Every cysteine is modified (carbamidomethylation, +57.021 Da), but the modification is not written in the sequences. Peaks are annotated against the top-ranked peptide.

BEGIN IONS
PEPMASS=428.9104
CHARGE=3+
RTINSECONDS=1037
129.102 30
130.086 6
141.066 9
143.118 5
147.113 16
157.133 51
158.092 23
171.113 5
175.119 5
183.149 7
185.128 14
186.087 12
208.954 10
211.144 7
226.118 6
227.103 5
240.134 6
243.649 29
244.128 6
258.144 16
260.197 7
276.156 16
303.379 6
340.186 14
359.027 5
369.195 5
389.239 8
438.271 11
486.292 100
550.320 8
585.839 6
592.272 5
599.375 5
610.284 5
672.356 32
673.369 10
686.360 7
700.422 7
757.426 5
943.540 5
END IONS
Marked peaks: [(147.113, "y1 +K"), (276.156, "y2 +E"), (389.239, "y3 +I"), (486.292, "y4 +P"), (243.649, "y4²⁺"), (599.375, "y5 +I"), (700.422, "y6 +T"), (943.540, "y8 +DK"), (550.320, "y10²⁺ +GV"), (585.839, "y11²⁺ +A"), (186.087, "b2 +NA"), (129.102, "y1-H2O"), (130.086, "y1-NH3"), (258.144, "y2-H2O"), (158.092, "a2"), (183.149, "internal-IP-CO"), (211.144, "internal-IP"), (244.128, "internal-DK"), (340.186, "internal-PIE")]
Peptide matches:
1) NAGVDKTIPIEK (0.99)
Bonds covered: 9 of 11 | Precursor neutral mass: 1283.709 Da

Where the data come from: Enzyme: trypsin. Precursor fragmentation: HCD.